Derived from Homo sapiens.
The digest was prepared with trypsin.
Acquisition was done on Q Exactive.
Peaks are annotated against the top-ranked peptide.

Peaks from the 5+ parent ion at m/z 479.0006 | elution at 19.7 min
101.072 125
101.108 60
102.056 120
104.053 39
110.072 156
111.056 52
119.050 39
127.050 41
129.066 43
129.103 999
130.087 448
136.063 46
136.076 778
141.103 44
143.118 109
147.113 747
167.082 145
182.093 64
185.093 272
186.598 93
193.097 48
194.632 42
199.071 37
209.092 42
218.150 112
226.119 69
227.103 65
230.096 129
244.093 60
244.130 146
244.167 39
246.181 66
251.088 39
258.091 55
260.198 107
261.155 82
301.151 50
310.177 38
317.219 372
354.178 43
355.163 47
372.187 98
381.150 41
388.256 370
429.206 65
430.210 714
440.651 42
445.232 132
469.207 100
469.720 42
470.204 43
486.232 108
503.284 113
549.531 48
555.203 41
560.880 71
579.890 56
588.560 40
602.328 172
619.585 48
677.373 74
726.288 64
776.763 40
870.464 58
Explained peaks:
mz,ion
147.11,y1+
260.20,y2+
317.22,y3+
388.26,y4+
194.63,y4++
503.28,y5+
244.13,b2+
372.19,b3+
186.60,b3++
429.21,b4+
486.23,b5+
129.10,y1-H2O+
130.09,y1-NH3+
226.12,b2-H2O+
227.10,b2-NH3+
354.18,b3-H2O+
355.16,b3-NH3+
101.11,a1+
129.07,int(AG)
244.09,int(DQ)
381.15,int(HQD)
101.07,immonium Q
102.06,immonium E
104.05,immonium M
110.07,immonium H
136.08,immonium Y
Suggested sequence: KDQGGYTM[+15.9949]HQDQEGDT[+79.9663]DAGLK selected as M+1
Confidence in the match: tentative, 50%
Alternatives: KDQGGYT[+79.9663]M[+15.9949]HQDQEGDTDAGLK selected as M+1, tentative, 40%; KDQGGY[+79.9663]TM[+15.9949]HQDQEGDTDAGLK selected as M+1, speculative, 5%
From protein: Microtubule-associated protein tau (MAPT, P10636)
Taxon: Homo sapiens